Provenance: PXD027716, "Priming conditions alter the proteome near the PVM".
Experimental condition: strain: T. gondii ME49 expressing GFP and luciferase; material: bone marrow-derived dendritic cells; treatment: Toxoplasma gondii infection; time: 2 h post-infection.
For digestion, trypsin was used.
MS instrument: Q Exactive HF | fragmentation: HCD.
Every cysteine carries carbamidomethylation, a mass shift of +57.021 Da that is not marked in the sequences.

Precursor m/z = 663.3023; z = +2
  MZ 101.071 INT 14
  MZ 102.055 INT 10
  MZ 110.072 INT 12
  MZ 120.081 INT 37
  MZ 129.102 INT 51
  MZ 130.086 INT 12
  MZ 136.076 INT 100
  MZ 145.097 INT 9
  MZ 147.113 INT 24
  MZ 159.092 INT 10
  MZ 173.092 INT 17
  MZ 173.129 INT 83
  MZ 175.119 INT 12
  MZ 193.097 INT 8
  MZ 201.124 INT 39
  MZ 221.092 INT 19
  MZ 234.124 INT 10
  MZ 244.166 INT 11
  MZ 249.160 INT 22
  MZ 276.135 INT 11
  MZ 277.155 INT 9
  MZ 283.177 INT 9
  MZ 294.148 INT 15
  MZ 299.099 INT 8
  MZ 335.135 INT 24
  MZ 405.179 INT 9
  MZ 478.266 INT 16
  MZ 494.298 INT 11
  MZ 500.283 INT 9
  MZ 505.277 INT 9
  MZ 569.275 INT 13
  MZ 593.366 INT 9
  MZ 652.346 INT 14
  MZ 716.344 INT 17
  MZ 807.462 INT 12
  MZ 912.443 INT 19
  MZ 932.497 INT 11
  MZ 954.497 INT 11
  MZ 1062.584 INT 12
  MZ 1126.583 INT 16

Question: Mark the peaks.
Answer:
ion	m/z
Y immonium	136.076
y1-H2O	129.102
F immonium	120.081
y1	147.113
b3	335.135
b2	221.092
y5	716.344
y2	294.148
Q immonium	101.071
y5-CH4SO	652.346
y4	569.275
y1-NH3	130.086
y3-NH3	405.179
y4-CH4SO	505.277
a2	193.097

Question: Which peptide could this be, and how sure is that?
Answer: YGNFQFFQM(+15.99)K [confident, 99%]
Probable second peptide in the scan: TVTAM(+15.99)DVVYALK, 2+, precursor 663.85. Ions: b2 201.124, y4 494.298, y5 593.366, y7 807.462, y8 954.497, y10 1126.583